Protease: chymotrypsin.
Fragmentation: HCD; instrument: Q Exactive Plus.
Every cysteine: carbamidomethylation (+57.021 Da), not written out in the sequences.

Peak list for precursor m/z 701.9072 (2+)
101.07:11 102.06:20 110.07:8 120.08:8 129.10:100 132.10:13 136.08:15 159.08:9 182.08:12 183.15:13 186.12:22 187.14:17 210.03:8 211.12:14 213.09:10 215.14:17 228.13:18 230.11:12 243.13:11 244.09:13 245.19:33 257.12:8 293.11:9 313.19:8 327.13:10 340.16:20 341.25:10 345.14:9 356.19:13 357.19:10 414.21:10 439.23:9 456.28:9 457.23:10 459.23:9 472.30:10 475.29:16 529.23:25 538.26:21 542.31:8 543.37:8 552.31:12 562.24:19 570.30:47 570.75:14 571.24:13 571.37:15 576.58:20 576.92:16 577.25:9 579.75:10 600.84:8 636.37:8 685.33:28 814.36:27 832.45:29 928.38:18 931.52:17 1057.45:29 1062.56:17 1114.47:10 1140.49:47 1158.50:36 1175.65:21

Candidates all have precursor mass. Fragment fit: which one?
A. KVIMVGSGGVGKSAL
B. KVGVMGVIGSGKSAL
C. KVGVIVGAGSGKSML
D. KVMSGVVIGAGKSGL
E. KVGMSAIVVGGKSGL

KVIMVGSGGVGKSAL, labeled A. Matched b and y ions per candidate: 11 for A, 5 for B, 3 for C, 3 for D and 3 for E.

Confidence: 99%
Peak labels: 132.10 [y1]; 341.25 [b3]; 472.30 [b4]; 475.29 [y5]; 543.37 [a5]; 571.37 [b5]; 600.84 [b13++]; 636.37 [b14++]; 832.45 [y10]; 931.52 [y11]; 1062.56 [y12]; 1175.65 [y13]